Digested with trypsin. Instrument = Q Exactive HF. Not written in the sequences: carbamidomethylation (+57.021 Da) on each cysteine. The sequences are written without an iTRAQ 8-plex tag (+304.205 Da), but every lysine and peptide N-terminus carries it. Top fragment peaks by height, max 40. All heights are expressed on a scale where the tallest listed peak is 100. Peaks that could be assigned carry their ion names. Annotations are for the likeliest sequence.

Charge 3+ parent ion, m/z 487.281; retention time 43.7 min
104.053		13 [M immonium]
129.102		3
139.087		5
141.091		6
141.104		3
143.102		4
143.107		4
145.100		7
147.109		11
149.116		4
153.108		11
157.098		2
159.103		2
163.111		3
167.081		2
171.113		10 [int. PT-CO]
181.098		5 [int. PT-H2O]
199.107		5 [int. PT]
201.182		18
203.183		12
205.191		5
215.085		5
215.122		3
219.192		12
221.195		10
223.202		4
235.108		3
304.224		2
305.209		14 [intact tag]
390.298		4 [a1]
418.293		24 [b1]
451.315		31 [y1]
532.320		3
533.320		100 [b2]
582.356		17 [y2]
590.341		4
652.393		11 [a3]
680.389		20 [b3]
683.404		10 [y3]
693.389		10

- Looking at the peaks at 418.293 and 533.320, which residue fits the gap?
  The two peaks differ by 115.027; this matches aspartate (D), residue mass 115.027.

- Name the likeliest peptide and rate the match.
  1. LDFPTMK | 90%

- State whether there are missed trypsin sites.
  Zero.

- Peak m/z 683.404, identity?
  The peak at m/z 683.404 is assigned to y3, which represents the last 3 residues (TMK), charge 1+.

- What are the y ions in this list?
  y1, y2 and y3.